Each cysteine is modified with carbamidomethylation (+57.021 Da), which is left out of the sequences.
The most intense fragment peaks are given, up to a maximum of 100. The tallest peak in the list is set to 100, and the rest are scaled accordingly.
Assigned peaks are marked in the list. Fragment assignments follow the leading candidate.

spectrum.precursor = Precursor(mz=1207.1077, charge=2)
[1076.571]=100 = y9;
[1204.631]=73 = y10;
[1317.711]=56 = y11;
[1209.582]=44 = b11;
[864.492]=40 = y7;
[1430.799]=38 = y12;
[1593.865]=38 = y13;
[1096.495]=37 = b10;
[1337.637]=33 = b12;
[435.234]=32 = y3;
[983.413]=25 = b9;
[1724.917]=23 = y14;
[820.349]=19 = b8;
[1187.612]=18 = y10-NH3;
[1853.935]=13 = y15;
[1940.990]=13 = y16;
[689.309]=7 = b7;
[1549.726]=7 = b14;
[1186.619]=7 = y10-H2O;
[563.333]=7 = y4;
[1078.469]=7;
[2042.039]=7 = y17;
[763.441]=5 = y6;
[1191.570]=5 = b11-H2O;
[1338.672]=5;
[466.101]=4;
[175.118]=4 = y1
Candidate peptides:
1) KGGETSEMYLIQPDTSIKPYR	high
Modifications: none
Chemical formula: C106H169N27O35S
Calculated monoisotopic mass: 2412.1995 Da
Precursor error: +0.6 ppm
Matched intensity: 98%
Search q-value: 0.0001
Order taken from the database: K1-E4, P13-D14, S16-I17, P19-Y20

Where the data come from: The proteins were cleaved with trypsin. Spectra were acquired on Q Exactive Plus.